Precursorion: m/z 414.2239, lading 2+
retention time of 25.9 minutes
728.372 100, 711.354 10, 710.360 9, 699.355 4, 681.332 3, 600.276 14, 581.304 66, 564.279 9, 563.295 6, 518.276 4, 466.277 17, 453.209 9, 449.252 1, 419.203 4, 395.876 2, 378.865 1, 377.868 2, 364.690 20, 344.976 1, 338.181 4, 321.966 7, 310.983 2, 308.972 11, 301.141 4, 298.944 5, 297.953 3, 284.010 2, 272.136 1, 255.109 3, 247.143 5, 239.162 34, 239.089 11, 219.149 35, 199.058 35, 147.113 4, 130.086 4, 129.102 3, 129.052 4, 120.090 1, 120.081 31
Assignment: VFDRYK 99%
Modified residues: none
Molecular formula: C39H58N10O10
Precursor mass error: -0.6 ppm
Explained intensity: 65%
Cleavages seen: 5 of 5
Observed mass: 826.433 Da
Order not shown by the fragments: none
Peak labels: y1 = 147.11; y3 = 466.28; y4 = 581.30; y5 = 728.37; y5++ = 364.69; b2 = 247.14; b4 = 518.28; b5 = 681.33; y1-H2O = 129.10; y1-NH3 = 130.09; y3-NH3 = 449.25; y4-H2O = 563.30; y4-NH3 = 564.28; y5-H2O = 710.36; a2 = 219.15; internal DR = 272.14; internal FDR = 419.20; immonium F = 120.08

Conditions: Sample species: Homo sapiens. Proteins were digested with trypsin. Which fragmentation method? HCD.